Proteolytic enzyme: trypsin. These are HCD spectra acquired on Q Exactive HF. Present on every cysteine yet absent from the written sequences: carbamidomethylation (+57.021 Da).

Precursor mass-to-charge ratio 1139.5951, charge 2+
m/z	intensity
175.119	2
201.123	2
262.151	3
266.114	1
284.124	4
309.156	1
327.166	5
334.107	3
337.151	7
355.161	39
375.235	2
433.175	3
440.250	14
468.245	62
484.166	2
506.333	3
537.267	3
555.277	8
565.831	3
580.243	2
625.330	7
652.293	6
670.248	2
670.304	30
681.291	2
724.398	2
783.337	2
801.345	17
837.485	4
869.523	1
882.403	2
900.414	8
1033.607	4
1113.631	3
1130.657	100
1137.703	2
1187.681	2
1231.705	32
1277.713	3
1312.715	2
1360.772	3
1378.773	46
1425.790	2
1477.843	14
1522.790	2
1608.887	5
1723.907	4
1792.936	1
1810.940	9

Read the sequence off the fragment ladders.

The 2+ precursor at m/z 1139.5951 corresponds to a neutral mass of 2277.176 Da.

y ions read from the C-terminal end; the starting point is water plus a proton (19.018):
y1 175.119: +156.101 = R
y2 262.151: +87.032 = S
y3 375.235: +113.084 = L/I
y5 625.330: +250.095 = a gap that may be S + Y (this step gives no order)
y6 724.398: +99.068 = V
y7 837.485: +113.087 = L/I
y9 1033.607: +196.122 = a gap that may be P + V (this step gives no order)
y10 1130.657: +97.050 = P
y11 1231.705: +101.048 = T
y12 1378.773: +147.068 = F
y13 1477.843: +99.070 = V
y14 1608.887: +131.044 = M
y15 1723.907: +115.020 = D
y16 1810.940: +87.033 = S
From the last y ion up to MH+: 467.24 = a gap, left open

b ions: N-terminus first, starting mass one proton (1.007):
b? 284.124: +283.117 = a gap that may be P + W (this step gives no order)
b? 355.161: +71.037 = A
b? 468.245: +113.084 = L/I
b? 555.277: +87.032 = S
b? 670.304: +115.027 = D
b? 801.345: +131.041 = M
b? 900.414: +99.069 = V

Partial sequence: {283.117}ALSDMVFTP{196.122}LV{250.095}LSR. L is written for L/I.

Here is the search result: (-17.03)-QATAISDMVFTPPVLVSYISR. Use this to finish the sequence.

- (-17.03)-QAT: calculated 283.117, observed 283.117
- PV: calculated 196.121, observed 196.122
- SY: calculated 250.095, observed 250.095
Total: 2277.172 Da calculated, 2277.176 Da from the precursor.

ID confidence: 99%
Fragment annotation: y_10+ at 1130.657, b_5+ at 468.245, y_12+ at 1378.773, b_4+ at 355.161, y_11+ at 1231.705, b_7+ at 670.304, b_8+ at 801.345, y_13+ at 1477.843, a_5+ at 440.250, y_16+ at 1810.940, b_9+ at 900.414, b_6+ at 555.277, y_5+ at 625.330, b_4-H2O+ at 337.151, b_7-H2O+ at 652.293, a_4+ at 327.166, y_14+ at 1608.887, y_7+ at 837.485, b_3+ at 284.124, y_9+ at 1033.607, y_15+ at 1723.907, y_10-NH3+ at 1113.631, y_12-H2O+ at 1360.772, y_10++ at 565.831, SDMV internal at 433.175, y_2+ at 262.151, SDM internal at 334.107, PPVLV internal at 506.333, b_6-H2O+ at 537.267, y_6+ at 724.398, y_3+ at 375.235, y_1+ at 175.119, b_9-H2O+ at 882.403, b_8-H2O+ at 783.337, IS internal at 201.123, y_16-H2O+ at 1792.936, b_3-H2O+ at 266.114